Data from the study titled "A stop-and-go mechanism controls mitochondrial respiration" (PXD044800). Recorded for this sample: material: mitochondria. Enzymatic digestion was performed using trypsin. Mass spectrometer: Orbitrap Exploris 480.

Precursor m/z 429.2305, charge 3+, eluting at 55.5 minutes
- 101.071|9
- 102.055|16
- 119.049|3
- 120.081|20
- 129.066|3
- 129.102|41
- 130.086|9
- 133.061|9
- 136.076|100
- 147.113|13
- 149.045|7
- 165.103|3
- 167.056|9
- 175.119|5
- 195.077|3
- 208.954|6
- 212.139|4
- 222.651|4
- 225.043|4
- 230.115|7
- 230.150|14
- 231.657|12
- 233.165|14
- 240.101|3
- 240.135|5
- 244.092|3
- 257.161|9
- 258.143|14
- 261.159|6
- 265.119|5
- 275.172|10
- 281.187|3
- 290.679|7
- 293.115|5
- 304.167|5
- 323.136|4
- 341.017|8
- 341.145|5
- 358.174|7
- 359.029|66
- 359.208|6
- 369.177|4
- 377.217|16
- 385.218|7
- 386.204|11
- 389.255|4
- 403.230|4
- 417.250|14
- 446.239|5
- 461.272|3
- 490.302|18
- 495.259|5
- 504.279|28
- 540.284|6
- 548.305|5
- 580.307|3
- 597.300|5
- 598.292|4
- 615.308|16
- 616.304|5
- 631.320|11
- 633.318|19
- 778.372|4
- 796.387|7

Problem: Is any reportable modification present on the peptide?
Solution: No, there is none to report.

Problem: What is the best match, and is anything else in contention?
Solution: TKFIYETQQK (99%)

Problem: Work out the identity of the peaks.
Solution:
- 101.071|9 [imm. Q]
- 102.055|16 [imm. E]
- 119.049|3 [?]
- 120.081|20 [imm. F]
- 129.066|3 [?]
- 129.102|41 [y1-18]
- 130.086|9 [y1-17]
- 133.061|9 [?]
- 136.076|100 [imm. Y]
- 147.113|13 [y1]
- 149.045|7 [?]
- 165.103|3 [?]
- 167.056|9 [?]
- 175.119|5 [?]
- 195.077|3 [?]
- 208.954|6 [?]
- 212.139|4 [b2-18]
- 222.651|4 [?]
- 225.043|4 [?]
- 230.115|7 [internal TQ]
- 230.150|14 [b2]
- 231.657|12 [?]
- 233.165|14 [internal FI-28]
- 240.101|3 [?]
- 240.135|5 [?]
- 244.092|3 [?]
- 257.161|9 [y2-18]
- 258.143|14 [y2-17]
- 261.159|6 [internal FI]
- 265.119|5 [internal YE-28]
- 275.172|10 [y2]
- 281.187|3 [?]
- 290.679|7 [?]
- 293.115|5 [internal YE]
- 304.167|5 [?]
- 323.136|4 [?]
- 341.017|8 [?]
- 341.145|5 [?]
- 358.174|7 [internal TQQ]
- 359.029|66 [?]
- 359.208|6 [b3-18]
- 369.177|4 [?]
- 377.217|16 [b3]
- 385.218|7 [y3-18]
- 386.204|11 [y3-17]
- 389.255|4 [internal KFI]
- 403.230|4 [y3]
- 417.250|14 [?]
- 446.239|5 [?]
- 461.272|3 [?]
- 490.302|18 [b4]
- 495.259|5 [?]
- 504.279|28 [y4]
- 540.284|6 [?]
- 548.305|5 [?]
- 580.307|3 [?]
- 597.300|5 [?]
- 598.292|4 [?]
- 615.308|16 [y5-18]
- 616.304|5 [?]
- 631.320|11 [?]
- 633.318|19 [y5]
- 778.372|4 [y6-18]
- 796.387|7 [y6]

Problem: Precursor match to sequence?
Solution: Calc. m/z 429.2311, error -1.3 ppm.

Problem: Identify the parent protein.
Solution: Small ribosomal subunit protein mS43 (MRP1, P10662), residues 249 to 258.